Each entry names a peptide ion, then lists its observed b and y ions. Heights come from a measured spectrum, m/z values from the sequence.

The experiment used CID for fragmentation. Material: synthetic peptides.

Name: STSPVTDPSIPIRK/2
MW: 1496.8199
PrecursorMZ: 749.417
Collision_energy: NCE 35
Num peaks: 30
276.119 1 b3
303.214 1 y2
373.172 1 b4
405.763 1 y7 2+
416.298 1 y3
463.277 1 y8 2+
472.240 2 b5
513.351 32 y4
513.801 32 y9 2+
563.335 1 y10 2+
573.288 1 b6
611.861 34 y11 2+
626.435 2 y5
655.377 18 y12 2+
676.364 2 b13 2+
688.315 22 b7
705.901 2 y13 2+
713.467 3 y6
785.368 1 b8
810.520 100 y7
872.400 1 b9
925.547 7 y8
985.484 12 b10
1026.594 11 y9
1082.536 1 b11
1125.663 2 y10
1195.620 1 b12
1222.715 5 y11
1309.747 1 y12
1351.722 2 b13

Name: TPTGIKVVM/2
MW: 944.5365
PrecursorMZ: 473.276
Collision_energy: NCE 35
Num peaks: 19
150.058 38 y1
199.108 48 b2
249.127 23 y2
295.191 3 y5 2+
300.155 8 b3
348.195 7 y3
349.216 8 b7 2+
357.177 7 b4
374.225 27 y7 2+
398.750 55 b8 2+
422.752 85 y8 2+
476.290 1 y4
589.374 13 y5
598.356 32 b6
646.396 32 y6
697.424 32 b7
747.443 52 y7
796.493 100 b8
844.496 3 y8

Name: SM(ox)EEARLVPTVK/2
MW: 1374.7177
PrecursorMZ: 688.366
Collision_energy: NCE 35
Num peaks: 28
235.075 1 b2
246.181 1 y2
347.229 1 y3
360.653 1 b6 2+
364.117 1 b3
417.195 1 b7 2+
442.290 1 y8 2+
444.282 15 y4
466.729 1 b8 2+
493.160 1 b4
506.811 1 y9 2+
515.255 1 b9 2+
543.350 2 y5
564.197 1 b5
565.779 2 b10 2+
571.332 1 y10 2+
615.313 1 b11 2+
656.434 100 y6
720.298 1 b6
812.535 1 y7
833.382 1 b7
883.572 1 y8
932.451 23 b8
1012.615 1 y9
1029.503 1 b9
1130.551 2 b10
1141.658 1 y10
1229.620 4 b11

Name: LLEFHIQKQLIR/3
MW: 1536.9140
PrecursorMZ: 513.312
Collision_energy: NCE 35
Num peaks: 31
175.119 5 y1
201.147 1 y3 2+
227.175 23 b2
265.176 1 y4 2+
288.203 2 y2
320.676 1 b5 2+
329.224 5 y5 2+
356.218 4 b3
377.218 1 b6 2+
393.253 3 y6 2+
401.287 6 y3
441.248 2 b7 2+
449.795 10 y7 2+
505.295 6 b8 2+
518.325 6 y8 2+
529.346 11 y4
569.324 3 b9 2+
591.859 43 y9 2+
625.866 2 b10 2+
640.345 4 b5
682.408 5 b11 2+
712.922 100 y11 2+
753.429 3 b6
785.499 5 y6
881.488 4 b7
898.583 2 y7
1009.583 2 b8
1035.642 1 y8
1137.641 1 b9
1182.711 1 y9
1250.726 1 b10

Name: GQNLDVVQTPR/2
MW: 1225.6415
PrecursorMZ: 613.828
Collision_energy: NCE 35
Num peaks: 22
175.119 1 y1
186.087 7 b2
272.172 34 y2
300.130 12 b3
350.211 1 y6 2+
373.219 64 y3
413.214 32 b4
464.267 1 y8 2+
501.278 67 y4
521.288 15 y9 2+
528.241 17 b5
585.317 2 y10 2+
600.346 88 y5
627.310 40 b6
699.415 33 y6
726.378 38 b7
814.442 100 y7
854.437 47 b8
927.526 21 y8
955.484 28 b9
1041.569 34 y9
1052.537 1 b10

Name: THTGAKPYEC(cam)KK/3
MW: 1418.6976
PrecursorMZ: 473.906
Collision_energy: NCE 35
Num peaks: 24
147.113 1 y1
199.095 1 b4 2+
234.614 1 b5 2+
239.114 16 b2
275.208 1 y2
282.644 1 y4 2+
298.661 1 b6 2+
340.162 3 b3
364.176 1 y5 2+
412.702 9 y6 2+
435.238 9 y3
468.220 100 b5
493.241 1 b9 2+
512.268 3 y8 2+
540.779 12 y9 2+
564.281 4 y4
573.256 2 b10 2+
591.303 44 y10 2+
596.315 2 b6
637.303 9 b11 2+
727.344 1 y5
824.397 5 y6
952.492 1 y7
985.474 1 b9

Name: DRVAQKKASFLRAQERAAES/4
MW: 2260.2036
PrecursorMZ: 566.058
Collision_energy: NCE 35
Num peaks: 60
186.106 1 b3 2+
233.470 1 b6 3+
235.092 1 y2
267.138 1 y5 2+
272.135 2 b2
276.168 1 b7 3+
285.653 1 b5 2+
299.847 1 b8 3+
306.130 1 y3
328.858 1 b9 3+
339.841 1 y9 3+
349.701 1 b6 2+
371.204 2 b3
377.167 1 y4
377.880 1 b10 3+
395.688 1 y7 2+
413.748 11 b7 2+
426.558 1 y11 3+
442.241 7 b4
449.267 5 b8 2+
455.569 3 y12 3+
467.609 1 b12 3+
479.248 1 y13 3+
491.288 2 b13 3+
492.783 4 b9 2+
509.257 3 y9 2+
521.946 13 y14 3+
533.268 16 y5
533.974 2 b14 3+
566.317 1 b10 2+
570.299 6 b5
607.331 1 y16 3+
639.333 9 y11 2+
652.701 3 b17 3+
662.310 3 y6
664.032 6 y18 3+
676.380 4 b18 3+
682.849 41 y12 2+
698.394 30 b6
718.368 100 y13 2+
719.394 33 b19 3+
736.428 1 b13 2+
782.416 32 y14 2+
790.369 1 y7
800.458 1 b14 2+
826.489 1 b7
846.463 3 y15 2+
861.406 2 y8
864.979 1 b15 2+
897.526 1 b8
910.492 1 y16 2+
943.029 1 b16 2+
946.011 1 y17 2+
978.548 1 b17 2+
984.559 1 b9
995.545 1 y18 2+
1017.507 1 y9
1130.591 1 y10
1131.627 1 b10
1364.692 1 y12

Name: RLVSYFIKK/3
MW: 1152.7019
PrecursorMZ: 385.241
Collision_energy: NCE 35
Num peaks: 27
135.600 1 b2 2+
138.108 1 y2 2+
147.113 16 y1
185.134 1 b3 2+
194.650 6 y3 2+
228.650 9 b4 2+
268.184 55 y4 2+
270.192 15 b2
275.208 21 y2
310.182 1 b5 2+
349.715 30 y5 2+
369.261 44 b3
383.716 1 b6 2+
388.292 9 y3
393.231 10 y6 2+
440.258 2 b7 2+
442.766 2 y7 2+
456.293 98 b4
499.308 2 y8 2+
504.305 3 b8 2+
535.360 100 y4
619.356 82 b5
698.424 11 y5
766.425 11 b6
785.456 5 y6
879.509 10 b7
884.524 1 y7

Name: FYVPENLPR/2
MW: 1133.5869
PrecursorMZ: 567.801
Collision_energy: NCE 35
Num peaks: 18
175.119 2 y1
250.153 1 y4 2+
272.172 3 y2
311.139 42 b2
314.674 1 y5 2+
363.201 6 y6 2+
385.256 2 y3
410.207 28 b3
412.735 15 y7 2+
494.267 6 y8 2+
499.299 3 y4
507.260 2 b4
628.341 4 y5
725.394 100 y6
824.462 19 y7
863.430 2 b7
960.483 1 b8
987.526 1 y8